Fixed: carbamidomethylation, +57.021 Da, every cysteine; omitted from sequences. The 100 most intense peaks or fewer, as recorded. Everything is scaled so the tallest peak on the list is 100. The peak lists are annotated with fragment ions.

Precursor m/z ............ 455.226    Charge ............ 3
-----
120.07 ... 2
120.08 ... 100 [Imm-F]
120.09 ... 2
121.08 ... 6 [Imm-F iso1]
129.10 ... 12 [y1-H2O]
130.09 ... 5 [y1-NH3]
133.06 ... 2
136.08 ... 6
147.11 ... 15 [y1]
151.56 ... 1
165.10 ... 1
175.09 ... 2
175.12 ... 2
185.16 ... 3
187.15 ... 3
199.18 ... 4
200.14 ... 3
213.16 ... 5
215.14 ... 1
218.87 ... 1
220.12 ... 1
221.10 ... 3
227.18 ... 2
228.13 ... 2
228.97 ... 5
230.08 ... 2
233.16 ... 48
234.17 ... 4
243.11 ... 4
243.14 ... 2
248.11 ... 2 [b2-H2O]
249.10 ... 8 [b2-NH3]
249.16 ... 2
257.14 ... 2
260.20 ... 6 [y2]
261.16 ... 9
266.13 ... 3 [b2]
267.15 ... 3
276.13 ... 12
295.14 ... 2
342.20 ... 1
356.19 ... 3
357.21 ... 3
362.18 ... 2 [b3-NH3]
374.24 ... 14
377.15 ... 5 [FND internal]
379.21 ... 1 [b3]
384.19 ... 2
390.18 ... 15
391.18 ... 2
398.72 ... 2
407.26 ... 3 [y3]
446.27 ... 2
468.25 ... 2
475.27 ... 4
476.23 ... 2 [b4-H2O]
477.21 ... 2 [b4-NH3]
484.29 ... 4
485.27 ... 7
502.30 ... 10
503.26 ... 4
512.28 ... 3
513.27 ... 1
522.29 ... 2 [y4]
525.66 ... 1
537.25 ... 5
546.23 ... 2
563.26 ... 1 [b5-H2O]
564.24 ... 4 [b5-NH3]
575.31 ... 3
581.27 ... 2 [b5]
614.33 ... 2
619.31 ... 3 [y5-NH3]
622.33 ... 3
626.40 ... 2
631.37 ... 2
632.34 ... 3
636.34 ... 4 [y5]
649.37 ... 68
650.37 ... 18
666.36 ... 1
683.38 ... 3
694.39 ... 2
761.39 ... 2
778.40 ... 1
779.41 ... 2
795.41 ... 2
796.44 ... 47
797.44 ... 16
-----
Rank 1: QHLDSFNDFIK [0.99]
Molecular formula: C62H90N16O19; Theoretical neutral mass: 1362.6568 Da; Share of listed intensity explained: 32%; Observed mass: 1362.656 Da

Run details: Sample details: organism: Metallosphaera javensis; material: whole cells; treatment: none (host monoculture). enzyme=trypsin. Spectra were acquired by HCD fragmentation; the instrument was Orbitrap Exploris 480.